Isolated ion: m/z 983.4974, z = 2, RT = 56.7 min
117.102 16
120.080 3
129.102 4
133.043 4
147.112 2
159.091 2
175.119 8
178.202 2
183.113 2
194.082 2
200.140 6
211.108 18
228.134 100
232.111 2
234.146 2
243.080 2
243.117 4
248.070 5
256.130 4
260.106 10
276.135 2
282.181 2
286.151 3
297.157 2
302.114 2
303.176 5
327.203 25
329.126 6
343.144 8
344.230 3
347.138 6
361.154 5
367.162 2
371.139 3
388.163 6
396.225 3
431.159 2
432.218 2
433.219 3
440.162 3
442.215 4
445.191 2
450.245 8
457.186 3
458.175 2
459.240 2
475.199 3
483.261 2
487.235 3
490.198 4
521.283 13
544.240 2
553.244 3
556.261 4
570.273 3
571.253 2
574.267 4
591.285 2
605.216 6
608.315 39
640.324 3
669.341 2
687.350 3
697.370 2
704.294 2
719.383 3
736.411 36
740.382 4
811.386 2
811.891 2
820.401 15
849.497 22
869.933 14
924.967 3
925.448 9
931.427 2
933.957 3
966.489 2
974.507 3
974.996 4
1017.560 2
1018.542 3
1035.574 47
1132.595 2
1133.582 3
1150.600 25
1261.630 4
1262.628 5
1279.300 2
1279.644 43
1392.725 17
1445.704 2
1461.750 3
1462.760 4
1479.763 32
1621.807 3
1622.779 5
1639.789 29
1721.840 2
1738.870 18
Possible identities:
  VQVC[+57.0215]SIEDWLKSAFQR: 99%
Modifications: carbamidomethylation on C4
Elemental formula: C87H136N24O26S
Theoretical neutral mass: 1964.9778 Da
Bond coverage: 15 of 15
Residues whose order the peaks leave open: none
Annotation:
120.080 imm. F
133.043 imm. C(cam)
159.091 imm. W
175.119 y_1
200.140 a_2
211.108 b_2-NH3
228.134 b_2
232.111 int. VC[+57.0215]-CO
248.070 int. C[+57.0215]S
260.106 int. VC[+57.0215]
276.135 int. FQ
286.151 y_2-NH3
302.114 int. DW
303.176 y_2
327.203 b_3
329.126 int. VC[+57.0215]S-H2O
343.144 int. C[+57.0215]SI-H2O
347.138 int. VC[+57.0215]S
361.154 int. C[+57.0215]SI
388.163 int. QVC[+57.0215]
431.159 int. EDW
433.219 y_3-NH3
445.191 int. SIED
450.245 y_3
459.240 a_4
475.199 int. QVC[+57.0215]S
487.235 b_4
490.198 int. C[+57.0215]SIE
521.283 y_4
544.240 int. IEDW
556.261 b_5-H2O
574.267 b_5
591.285 y_5-NH3
608.315 y_5
640.324 y_10²⁺
669.341 b_6-H2O
687.350 b_6
719.383 y_6-NH3
736.411 y_6
740.382 y_12²⁺
811.386 y_13-H2O²⁺
811.891 y_13-NH3²⁺
820.401 y_13²⁺
849.497 y_7
869.933 y_14²⁺
925.448 y_15-NH3²⁺
931.427 b_8
933.957 y_15²⁺
1017.560 y_8-H2O
1018.542 y_8-NH3
1035.574 y_8
1132.595 y_9-H2O
1133.582 y_9-NH3
1150.600 y_9
1261.630 y_10-H2O
1262.628 y_10-NH3
1279.644 y_10
1392.725 y_11
1445.704 b_12
1461.750 y_12-H2O
1462.760 y_12-H2O iso1
1479.763 y_12
1622.779 y_13-NH3
1639.789 y_13
1721.840 y_14-NH3
1738.870 y_14

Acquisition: Sample conditions: run type: standard. Spectra were acquired by HCD fragmentation. Sample: chemically synthesised peptides.